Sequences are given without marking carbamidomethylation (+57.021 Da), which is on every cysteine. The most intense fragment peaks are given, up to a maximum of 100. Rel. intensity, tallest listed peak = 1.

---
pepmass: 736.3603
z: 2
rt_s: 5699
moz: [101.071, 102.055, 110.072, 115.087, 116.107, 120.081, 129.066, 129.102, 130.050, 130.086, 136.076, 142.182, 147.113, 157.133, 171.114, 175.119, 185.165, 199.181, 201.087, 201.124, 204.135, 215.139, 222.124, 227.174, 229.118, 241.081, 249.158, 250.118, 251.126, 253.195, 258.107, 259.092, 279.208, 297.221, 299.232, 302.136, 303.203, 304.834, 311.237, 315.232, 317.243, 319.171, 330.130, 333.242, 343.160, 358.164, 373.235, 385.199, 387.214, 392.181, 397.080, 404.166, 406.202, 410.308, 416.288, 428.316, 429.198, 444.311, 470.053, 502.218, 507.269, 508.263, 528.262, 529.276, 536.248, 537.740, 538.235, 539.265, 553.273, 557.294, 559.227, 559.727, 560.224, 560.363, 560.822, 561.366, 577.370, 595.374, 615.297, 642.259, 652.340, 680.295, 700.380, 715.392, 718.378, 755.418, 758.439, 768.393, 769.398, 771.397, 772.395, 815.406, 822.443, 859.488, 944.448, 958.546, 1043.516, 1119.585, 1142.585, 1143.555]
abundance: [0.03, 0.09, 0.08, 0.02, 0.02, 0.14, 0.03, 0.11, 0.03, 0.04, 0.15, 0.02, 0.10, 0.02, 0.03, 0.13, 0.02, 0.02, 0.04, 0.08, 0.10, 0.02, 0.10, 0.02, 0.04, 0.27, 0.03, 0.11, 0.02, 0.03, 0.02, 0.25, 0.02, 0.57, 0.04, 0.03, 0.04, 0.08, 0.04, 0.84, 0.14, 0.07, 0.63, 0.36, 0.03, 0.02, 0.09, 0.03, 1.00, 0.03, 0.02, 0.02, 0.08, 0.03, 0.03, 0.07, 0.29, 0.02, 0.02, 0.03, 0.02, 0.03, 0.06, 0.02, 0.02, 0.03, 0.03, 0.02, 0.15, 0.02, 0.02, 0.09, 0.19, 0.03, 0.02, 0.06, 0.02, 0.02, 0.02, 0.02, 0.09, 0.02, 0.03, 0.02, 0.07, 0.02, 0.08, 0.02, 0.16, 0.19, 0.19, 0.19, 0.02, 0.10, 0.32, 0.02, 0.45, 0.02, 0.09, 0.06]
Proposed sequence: (+42.01)-SEAVVEYVFSGSR (confidence 0.99)
Modified residues: acetylation on the N-terminus | Monoisotopic mass: 1470.6991 Da | Share of listed intensity explained: 36% | Source protein: Staphylococcal nuclease domain-containing protein 1 (SND1, Q7KZF4) | Residues: 527-539 | Order not fixed by the main ion series: G11-S12
What each peak is: 175.119 [y1] | 319.171 [y3] | 406.202 [y4] | 553.273 [y5] | 652.340 [y6] | 815.406 [y7] | 944.448 [y8] | 1043.516 [y9] | 1142.585 [y10] | 130.050 [b1] | 259.092 [b2] | 330.130 [b3] | 429.198 [b4] | 528.262 [b5] | 536.248 [y5-NH3] | 241.081 [b2-H2O] | 102.055 [a1] | 302.136 [a3] | 392.181 [internal VEY] | 120.081 [immonium F] | 136.076 [immonium Y]

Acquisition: The sample comes from Homo sapiens. The protease used was trypsin. The data were collected using HCD fragmentation.